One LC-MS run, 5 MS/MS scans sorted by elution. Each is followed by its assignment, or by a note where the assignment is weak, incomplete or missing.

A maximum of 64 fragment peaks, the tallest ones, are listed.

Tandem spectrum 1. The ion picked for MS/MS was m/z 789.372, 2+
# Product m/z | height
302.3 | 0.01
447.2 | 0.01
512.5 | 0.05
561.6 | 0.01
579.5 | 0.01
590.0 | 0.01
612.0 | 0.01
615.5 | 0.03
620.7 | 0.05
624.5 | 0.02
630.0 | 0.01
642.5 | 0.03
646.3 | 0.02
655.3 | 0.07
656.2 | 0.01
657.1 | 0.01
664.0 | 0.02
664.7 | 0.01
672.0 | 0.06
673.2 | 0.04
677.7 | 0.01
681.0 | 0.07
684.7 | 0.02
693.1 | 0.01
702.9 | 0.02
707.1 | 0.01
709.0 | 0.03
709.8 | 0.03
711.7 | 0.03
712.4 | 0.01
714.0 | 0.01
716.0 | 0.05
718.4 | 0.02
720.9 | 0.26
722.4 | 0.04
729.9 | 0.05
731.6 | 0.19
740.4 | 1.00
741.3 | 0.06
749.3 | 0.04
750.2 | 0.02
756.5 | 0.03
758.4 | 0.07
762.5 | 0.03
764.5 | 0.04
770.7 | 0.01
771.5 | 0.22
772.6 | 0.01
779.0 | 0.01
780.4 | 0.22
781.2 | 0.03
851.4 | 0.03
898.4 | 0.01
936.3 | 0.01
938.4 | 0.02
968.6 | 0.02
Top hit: (+229.16)-RGSATS(+79.97)SSNTSLT
Estimated confidence: 35%
Other possibilities: (+229.16)-RGS(+79.97)ATSSSNTSLT 30%; (+229.16)-RGSAT(+79.97)SSSNTSLT 25%; (+229.16)-RGSATSS(+79.97)SNTSLT 5%
Localization is not certain.
Assignments, taking the likeliest candidate:
512.5: b3-H2O
681.0: b12-H3PO4^2+
720.9: b12-H2O^2+
740.4: precursor-H3PO4^2+
771.5: b6-H3PO4
772.6: b6-H3PO4 isotope
780.4: precursor-H2O^2+
851.4: b6-H2O

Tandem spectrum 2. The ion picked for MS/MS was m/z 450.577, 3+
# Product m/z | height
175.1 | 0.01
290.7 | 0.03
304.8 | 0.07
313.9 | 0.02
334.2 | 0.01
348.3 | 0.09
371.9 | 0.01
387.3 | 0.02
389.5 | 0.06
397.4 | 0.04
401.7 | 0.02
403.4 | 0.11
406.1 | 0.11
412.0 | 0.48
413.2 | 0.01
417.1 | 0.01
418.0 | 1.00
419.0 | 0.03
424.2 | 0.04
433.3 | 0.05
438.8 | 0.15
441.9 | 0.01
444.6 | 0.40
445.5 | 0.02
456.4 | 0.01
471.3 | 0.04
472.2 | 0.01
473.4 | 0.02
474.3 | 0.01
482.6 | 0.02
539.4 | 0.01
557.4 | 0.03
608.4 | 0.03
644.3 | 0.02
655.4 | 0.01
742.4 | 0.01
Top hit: (+229.16)-LQHST(+79.97)SVLR
Estimated confidence: 90%
Monoisotopic mass: 1348.7067 Da
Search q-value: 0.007
Assignments:
304.8: b3^2+
348.3: b4^2+
387.3: y3
389.5: b5-H3PO4^2+
418.0: precursor-H3PO4^3+
433.3: b6-H3PO4^2+
438.8: b5^2+
444.6: precursor-H2O^3+
471.3: b2
472.2: b2 isotope
473.4: b6-H2O^2+
557.4: y5-H3PO4
608.4: b3
644.3: y6-H3PO4

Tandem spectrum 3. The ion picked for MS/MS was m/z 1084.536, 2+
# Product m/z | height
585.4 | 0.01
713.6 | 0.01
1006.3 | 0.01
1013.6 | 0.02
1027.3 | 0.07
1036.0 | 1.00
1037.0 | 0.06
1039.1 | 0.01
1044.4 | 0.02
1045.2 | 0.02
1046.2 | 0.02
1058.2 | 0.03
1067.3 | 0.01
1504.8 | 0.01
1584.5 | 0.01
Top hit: (+229.16)-K(+229.16)GS(+79.97)SDELQAEPEPSR
Estimated confidence: 65%
Other possibilities: (+229.16)-K(+229.16)GSS(+79.97)DELQAEPEPSR 20%
Localization is not certain.
Assignments, taking the likeliest candidate:
585.4: y5
713.6: b3-H3PO4
1036.0: precursor-H3PO4^2+
1044.4: b6-H3PO4

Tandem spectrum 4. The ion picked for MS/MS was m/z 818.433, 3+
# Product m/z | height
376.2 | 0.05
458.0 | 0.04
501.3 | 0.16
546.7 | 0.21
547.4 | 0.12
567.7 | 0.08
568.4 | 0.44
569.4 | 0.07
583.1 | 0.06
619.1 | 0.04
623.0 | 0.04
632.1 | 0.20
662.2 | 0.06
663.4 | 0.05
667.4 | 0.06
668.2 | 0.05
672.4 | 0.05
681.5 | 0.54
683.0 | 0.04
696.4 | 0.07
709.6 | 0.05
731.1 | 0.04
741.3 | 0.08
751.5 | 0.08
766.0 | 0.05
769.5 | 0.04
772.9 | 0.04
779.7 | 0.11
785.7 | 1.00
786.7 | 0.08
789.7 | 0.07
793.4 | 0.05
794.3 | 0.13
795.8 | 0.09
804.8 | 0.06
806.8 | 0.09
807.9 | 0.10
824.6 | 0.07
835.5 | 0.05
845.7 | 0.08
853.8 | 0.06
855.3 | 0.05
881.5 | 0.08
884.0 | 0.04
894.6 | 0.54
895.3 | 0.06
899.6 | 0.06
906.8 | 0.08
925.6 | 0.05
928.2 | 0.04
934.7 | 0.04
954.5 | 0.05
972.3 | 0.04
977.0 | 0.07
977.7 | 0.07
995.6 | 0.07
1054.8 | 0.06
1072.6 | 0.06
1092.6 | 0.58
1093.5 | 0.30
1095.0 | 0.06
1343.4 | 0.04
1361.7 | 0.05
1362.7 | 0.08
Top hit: (+229.16)-RLSPPGGSGS(+79.97)GVPGGGPLLPTAGR
Estimated confidence: 45%
Other possibilities: (+229.16)-RLSPPGGS(+79.97)GSGVPGGGPLLPTAGR 30%; (+229.16)-RLS(+79.97)PPGGSGSGVPGGGPLLPTAGR 15%
Localization is not certain.
Assignments, taking the likeliest candidate:
501.3: y5
546.7: y12^2+
568.4: b3-H2O
583.1: b11-H3PO4^2+
632.1: b11^2+ or b12-H3PO4^2+
681.5: b12^2+
785.7: precursor-H3PO4^3+
806.8: b16-H2O^2+ or b16-NH3^2+
824.6: y8
881.5: y9
894.6: b7
928.2: b19-H3PO4^2+
934.7: y21^2+
995.6: y11
1092.6: y12
1093.5: y12 isotope
1361.7: b12

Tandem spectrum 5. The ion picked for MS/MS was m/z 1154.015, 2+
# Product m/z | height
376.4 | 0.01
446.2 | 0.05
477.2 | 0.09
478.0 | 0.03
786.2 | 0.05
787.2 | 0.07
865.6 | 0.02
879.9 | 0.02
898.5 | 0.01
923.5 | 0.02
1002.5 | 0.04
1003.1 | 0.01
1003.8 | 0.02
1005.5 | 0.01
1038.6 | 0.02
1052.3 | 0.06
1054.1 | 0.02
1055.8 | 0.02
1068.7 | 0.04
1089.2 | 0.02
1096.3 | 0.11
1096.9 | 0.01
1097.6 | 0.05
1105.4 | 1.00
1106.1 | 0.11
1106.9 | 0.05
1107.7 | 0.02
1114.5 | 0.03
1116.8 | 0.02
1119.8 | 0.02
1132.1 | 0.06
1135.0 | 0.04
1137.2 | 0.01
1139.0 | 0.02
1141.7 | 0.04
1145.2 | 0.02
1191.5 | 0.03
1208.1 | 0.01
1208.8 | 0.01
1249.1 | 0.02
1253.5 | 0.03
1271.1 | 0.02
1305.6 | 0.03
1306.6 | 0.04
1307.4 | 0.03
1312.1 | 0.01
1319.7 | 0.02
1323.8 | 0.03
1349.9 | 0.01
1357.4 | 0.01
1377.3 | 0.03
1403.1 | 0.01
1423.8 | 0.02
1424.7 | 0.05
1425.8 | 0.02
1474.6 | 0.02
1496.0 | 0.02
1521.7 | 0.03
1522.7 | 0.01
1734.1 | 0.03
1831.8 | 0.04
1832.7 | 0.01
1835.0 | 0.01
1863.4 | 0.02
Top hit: (+229.16)-SEPQDFQEDS(+79.97)WGDTK(+229.16)
Estimated confidence: 85%
Other possibilities: other 15%
Monoisotopic mass: 2306.0146 Da
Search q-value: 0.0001
Assignments:
446.2: b2
477.2: y2
1002.5: y6
1105.4: precursor-H3PO4^2+
1145.2: precursor-H2O^2+
1305.6: b9
1423.8: y10-H3PO4
1521.7: y10
1522.7: y10 isotope

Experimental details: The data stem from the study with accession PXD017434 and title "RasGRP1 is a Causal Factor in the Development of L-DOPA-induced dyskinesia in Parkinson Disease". Derived from Mus musculus. The study asks how striatal RasGRP1 contributes to L-DOPA-induced dyskinesia in a 6-hydroxydopamine lesioned mouse model of Parkinson disease. Striatum from wild type and RasGRP1 knockout mice treated with L-DOPA was analysed by TMT-labelled phosphoproteomics, with both genotypes multiplexed in each plex. Striatum lysed in RIPA, acetone precipitated, reduced/alkylated, trypsin digested, TMT labelled and pooled; phosphopeptides enriched with Fe-NTA; nanoLC on PepMap C18 (240 min gradient), Orbitrap Fusion SPS-MS3. Proteolysis: trypsin. Precursors were fragmented using CID; instrument: Orbitrap Fusion. Fragments were measured at unit resolution, so match them within 0.5 m/z.